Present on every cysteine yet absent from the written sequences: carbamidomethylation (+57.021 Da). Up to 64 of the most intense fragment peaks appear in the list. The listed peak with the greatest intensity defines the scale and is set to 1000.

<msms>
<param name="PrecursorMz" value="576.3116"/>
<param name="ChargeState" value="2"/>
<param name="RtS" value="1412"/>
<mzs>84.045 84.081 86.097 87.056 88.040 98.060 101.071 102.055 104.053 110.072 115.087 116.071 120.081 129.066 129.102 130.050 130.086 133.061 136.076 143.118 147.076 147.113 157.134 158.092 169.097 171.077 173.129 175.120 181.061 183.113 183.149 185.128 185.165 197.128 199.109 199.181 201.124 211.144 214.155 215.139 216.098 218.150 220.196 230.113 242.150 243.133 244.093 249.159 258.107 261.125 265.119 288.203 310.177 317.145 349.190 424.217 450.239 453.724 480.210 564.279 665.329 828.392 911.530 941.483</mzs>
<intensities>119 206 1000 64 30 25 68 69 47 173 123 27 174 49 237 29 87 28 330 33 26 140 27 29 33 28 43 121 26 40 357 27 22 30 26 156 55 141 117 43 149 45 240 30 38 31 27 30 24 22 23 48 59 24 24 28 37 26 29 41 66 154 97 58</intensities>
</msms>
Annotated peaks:
147.113: y1 +K
218.150: y2 +A
349.190: y3 +M
450.239: y4 +T
564.279: y5 +N
665.329: y6 +T
828.392: y7 +Y
941.483: y8 +I
211.144: b2 +IP
129.102: y1-H2O
130.086: y1-NH3
201.124: y2-NH3
183.149: a2
216.098: int(TN)
265.119: int(YT)
317.145: int(TNT)
480.210: int(YTNT)
84.081: immonium K-NH3
86.097: immonium L/I
87.056: immonium N
104.053: immonium M
136.076: immonium Y
First choice: IPIYTNTMAK
Posterior probability: 99%
Modifications: none; Formula: C52H86N12O15S; Matched intensity: 58%; Bond coverage: 8 of 9; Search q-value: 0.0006; Residues the ladder does not order: I1-P2

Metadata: The sample under study is from Plasmodium falciparum 3D7. The digest was prepared with trypsin. These are HCD spectra acquired on Q Exactive HF.